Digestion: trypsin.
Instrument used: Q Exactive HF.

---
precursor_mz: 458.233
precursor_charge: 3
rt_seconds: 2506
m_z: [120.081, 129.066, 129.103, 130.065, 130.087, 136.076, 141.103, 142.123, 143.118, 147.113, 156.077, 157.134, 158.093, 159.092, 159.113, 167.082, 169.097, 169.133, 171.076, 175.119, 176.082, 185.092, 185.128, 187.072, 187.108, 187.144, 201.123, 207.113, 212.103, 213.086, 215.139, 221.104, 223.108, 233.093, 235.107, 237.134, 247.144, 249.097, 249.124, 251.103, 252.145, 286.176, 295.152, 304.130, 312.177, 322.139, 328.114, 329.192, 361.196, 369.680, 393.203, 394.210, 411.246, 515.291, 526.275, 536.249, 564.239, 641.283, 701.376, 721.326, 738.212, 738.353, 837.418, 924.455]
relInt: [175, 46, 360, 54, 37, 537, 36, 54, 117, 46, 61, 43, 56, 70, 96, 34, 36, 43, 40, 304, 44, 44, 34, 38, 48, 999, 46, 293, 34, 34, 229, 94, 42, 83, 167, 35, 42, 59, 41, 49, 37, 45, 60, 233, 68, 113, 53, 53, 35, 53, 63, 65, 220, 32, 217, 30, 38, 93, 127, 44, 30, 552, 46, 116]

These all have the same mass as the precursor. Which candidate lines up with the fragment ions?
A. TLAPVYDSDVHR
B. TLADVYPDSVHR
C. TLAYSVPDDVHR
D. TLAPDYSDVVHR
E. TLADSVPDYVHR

Option C.

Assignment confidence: almost certain
Annotated peaks:
| m/z | ion |
|---|---|
| 175.119 | y(1) +R |
| 312.177 | y(2) +H |
| 411.246 | y(3) +V |
| 526.275 | y(4) +D |
| 738.353 | y(6) +PD |
| 369.680 | y(6)++ |
| 837.418 | y(7) +V |
| 924.455 | y(8) +S |
| 215.139 | b(2) +TL |
| 286.176 | b(3) +A |
| 158.093 | y(1)-NH3 |
| 295.152 | y(2)-NH3 |
| 721.326 | y(6)-NH3 |
| 187.144 | a(2) |
| 157.134 | int LA-CO |
| 159.113 | int SV-CO |
| 169.097 | int SV-H2O |
| 185.092 | int PD-CO |
| 185.128 | int LA |
| 187.108 | int SV |
| 207.113 | int AY-CO |
| 213.086 | int PD |
| 223.108 | int YS-CO |
| 233.093 | int YS-H2O |
| 235.107 | int AY |
| 237.134 | int VH |
| 251.103 | int YS |
| 304.130 | int AYS-H2O |
| 322.139 | int AYS |
| 328.114 | int PDD |
| 564.239 | int PDDVH |
| 136.076 | imm Y |